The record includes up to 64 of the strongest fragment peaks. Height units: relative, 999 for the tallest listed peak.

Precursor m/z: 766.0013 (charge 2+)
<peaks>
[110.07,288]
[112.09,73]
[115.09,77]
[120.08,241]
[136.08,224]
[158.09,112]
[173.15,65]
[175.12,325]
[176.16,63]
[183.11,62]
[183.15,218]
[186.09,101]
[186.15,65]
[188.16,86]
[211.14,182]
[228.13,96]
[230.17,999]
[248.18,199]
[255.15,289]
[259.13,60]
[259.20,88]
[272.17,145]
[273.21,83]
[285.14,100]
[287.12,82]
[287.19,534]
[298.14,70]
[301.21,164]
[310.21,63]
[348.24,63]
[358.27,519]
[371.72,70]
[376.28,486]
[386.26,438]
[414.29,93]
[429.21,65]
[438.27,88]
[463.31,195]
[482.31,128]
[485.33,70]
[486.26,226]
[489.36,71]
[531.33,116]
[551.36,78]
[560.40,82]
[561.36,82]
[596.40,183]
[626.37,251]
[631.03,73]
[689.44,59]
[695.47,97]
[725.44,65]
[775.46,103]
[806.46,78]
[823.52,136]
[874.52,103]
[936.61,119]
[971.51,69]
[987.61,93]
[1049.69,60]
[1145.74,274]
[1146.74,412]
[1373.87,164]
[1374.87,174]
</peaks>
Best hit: (+229.16)-GVPIVQLLPIPR
Confidence: high
PTMs: a TMT 6/10/11-plex tag on the N-terminus
Chemical formula: C70[13C]4H128N17[15N]O16
Calculated monoisotopic mass: 1529.9860 Da
Precursor mass error: +1.3 ppm
Matched intensity: 49%
Bonds covered: 10 of 11
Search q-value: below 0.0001
Precursor neutral mass: 1529.988 Da
Annotation:
Imm-R-NH3	112.09
y1-NH3	158.09
y1	175.12
cleaved tag	230.17
y2-NH3	255.15
a1	259.20
y2	272.17
b1	287.19
internal VPI	310.21
a2	358.27
b2	386.26
internal PIVQ	438.27
y4	482.31
internal PIVQL	551.36
b4	596.40
b5	695.47
b6	823.52
b7	936.61
b8	1049.69
y10	1145.74
b9	1146.74

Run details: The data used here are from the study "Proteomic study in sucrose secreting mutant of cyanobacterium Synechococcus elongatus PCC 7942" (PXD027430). Source organism: Synechococcus elongatus PCC 7942 = FACHB-805. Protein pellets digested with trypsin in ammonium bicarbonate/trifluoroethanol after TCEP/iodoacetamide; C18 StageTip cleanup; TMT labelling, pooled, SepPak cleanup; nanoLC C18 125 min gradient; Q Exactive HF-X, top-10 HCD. Recorded for this sample: strain: PCC 7942. Digestion of the proteins employed trypsin.